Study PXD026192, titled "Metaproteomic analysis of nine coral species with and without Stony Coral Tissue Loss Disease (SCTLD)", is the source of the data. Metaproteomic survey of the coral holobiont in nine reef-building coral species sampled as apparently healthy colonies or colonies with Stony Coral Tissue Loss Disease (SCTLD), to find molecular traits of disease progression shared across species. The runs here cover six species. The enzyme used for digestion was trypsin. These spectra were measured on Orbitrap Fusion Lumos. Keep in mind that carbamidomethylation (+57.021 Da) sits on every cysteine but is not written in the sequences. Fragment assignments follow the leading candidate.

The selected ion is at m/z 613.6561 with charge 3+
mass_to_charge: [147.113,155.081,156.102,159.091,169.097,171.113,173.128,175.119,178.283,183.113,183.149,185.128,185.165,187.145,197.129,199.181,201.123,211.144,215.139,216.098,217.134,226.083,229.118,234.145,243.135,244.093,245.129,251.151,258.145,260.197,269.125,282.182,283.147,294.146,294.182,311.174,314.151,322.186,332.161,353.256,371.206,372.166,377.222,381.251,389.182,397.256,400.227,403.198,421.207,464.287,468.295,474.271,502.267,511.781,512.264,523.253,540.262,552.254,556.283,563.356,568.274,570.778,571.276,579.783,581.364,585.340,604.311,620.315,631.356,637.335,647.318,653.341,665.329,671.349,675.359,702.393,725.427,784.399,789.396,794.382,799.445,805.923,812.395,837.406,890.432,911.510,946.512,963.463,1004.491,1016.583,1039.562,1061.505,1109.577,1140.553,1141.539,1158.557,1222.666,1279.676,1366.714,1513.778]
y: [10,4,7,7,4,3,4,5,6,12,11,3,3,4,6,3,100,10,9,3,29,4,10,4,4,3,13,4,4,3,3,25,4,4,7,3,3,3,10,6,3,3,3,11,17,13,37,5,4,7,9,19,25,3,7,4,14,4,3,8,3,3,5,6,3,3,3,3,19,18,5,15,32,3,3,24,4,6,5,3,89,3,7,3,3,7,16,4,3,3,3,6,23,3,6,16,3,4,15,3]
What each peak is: y(1) +K (147.113); y(2) +L (260.197); y(3) +H (397.256); y(4) +A (468.295); y(5) +Y (631.356); y(6) +A (702.393); y(7) +P (799.445); y(7)++ (400.227); y(8) +F (946.512); y(9) +Y (1109.577); y(10) +I (1222.666); y(11) +G (1279.676); y(12) +S (1366.714); y(13) +F (1513.778); y(14)++ +P (805.923); b(2) +DI (229.118); a(2) (201.123); int. PA (169.097); int. GI (171.113); int. IP-CO (183.149); int. IP (211.144); int. PF-CO (217.134); int. PF (245.129); int. HL (251.151); int. SGI (258.145); int. PFS-H2O (314.151); int. AHL (322.186); int. PFS (332.161); int. YAH (372.166); int. PFSG (389.182); int. PAYA (403.198); int. SGIY (421.207); int. PFSGI (502.267); int. PAYAHL (653.341); int. PFSGIY (665.329)
Candidate sequences:
  DIPFSGIYFPAYAHLK, probability 99%
Mods: none | Calculated mass: 1837.9403 Da | Matched intensity: 61% | Backbone bonds with an ion: 14 of 15 | Neutral mass: 1837.946 Da